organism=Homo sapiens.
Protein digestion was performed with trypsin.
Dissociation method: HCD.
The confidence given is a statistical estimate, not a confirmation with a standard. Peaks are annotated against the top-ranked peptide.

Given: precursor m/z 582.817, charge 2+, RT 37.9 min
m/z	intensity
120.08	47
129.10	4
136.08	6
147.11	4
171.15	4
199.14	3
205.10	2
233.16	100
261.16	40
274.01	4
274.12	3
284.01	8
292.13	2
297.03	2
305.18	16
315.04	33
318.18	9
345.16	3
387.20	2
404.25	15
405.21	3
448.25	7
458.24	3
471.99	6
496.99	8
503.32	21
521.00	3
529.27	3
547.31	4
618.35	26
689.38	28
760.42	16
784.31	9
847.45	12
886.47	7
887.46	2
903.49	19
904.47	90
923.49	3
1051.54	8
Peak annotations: {"147.11": "y1", "305.18": "y3", "404.25": "y4", "503.32": "y5", "618.35": "y6", "689.38": "y7", "760.42": "y8", "847.45": "y9", "904.47": "y10", "1051.54": "y11", "261.16": "b2", "318.18": "b3", "405.21": "b4", "129.10": "y1-H2O", "387.20": "b4-H2O", "458.24": "b5-H2O", "529.27": "b6-H2O", "233.16": "a2", "171.15": "internal VV-CO", "199.14": "internal VV", "205.10": "internal FG", "274.12": "internal FGS-H2O", "292.13": "internal FGS", "120.08": "imm. F"}
Match: LFGSAAN(deam)VVSAK
Assignment confidence: high
Modifications: deamidation on N7
Chemical formula: C52H85N13O17
Theoretical neutral mass: 1163.6186 Da
Share of listed intensity explained: 79%